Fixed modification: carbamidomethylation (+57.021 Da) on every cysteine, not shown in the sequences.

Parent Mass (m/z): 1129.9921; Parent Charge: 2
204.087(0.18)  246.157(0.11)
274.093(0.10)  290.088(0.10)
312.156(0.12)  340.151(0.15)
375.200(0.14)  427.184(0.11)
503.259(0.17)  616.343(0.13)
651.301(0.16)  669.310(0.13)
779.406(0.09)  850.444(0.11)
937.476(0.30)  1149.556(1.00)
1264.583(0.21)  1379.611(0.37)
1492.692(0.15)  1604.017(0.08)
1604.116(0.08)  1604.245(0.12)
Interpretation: ELDLS[Phospho]ELDDPDSAYLQEAR, probability 0.99
Elemental formula: C92H144N23O41P
Theoretical neutral mass: 2257.9628 Da
Precursor mass error: +3.0 ppm
Explained intensity: 75%
Cleavages seen: 11 of 18
Taxon: Homo sapiens
Observed mass: 2257.970 Da
Order not shown by the fragments: E1-E6, P10-D11, A18-R19
Peaks accounted for: y2 = 246.157, y3 = 375.200, y4 = 503.259, y5 = 616.343, y6 = 779.406, y7 = 850.444, y8 = 937.476, y10 = 1149.556, y11 = 1264.583, y12 = 1379.611, y13 = 1492.692, b3-H2O = 340.151, b6-H3PO4 = 669.310

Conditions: organism=Homo sapiens. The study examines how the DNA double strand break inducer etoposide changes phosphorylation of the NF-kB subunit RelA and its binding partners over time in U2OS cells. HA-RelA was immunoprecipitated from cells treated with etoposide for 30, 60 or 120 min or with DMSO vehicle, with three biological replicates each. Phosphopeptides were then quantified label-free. Sample conditions: strain: U2OS; material: cells; genotype: stable HA-RelA expression; treatment: etoposide; dose: 50 µM; time: 120 min; medium: DMEM with 10% FBS; extract: anti-HA RelA immunoprecipitation, TiO2 phosphopeptide enrichment. The digesting enzyme was trypsin. Fragmentation was carried out by HCD, with Q Exactive HF as the instrument.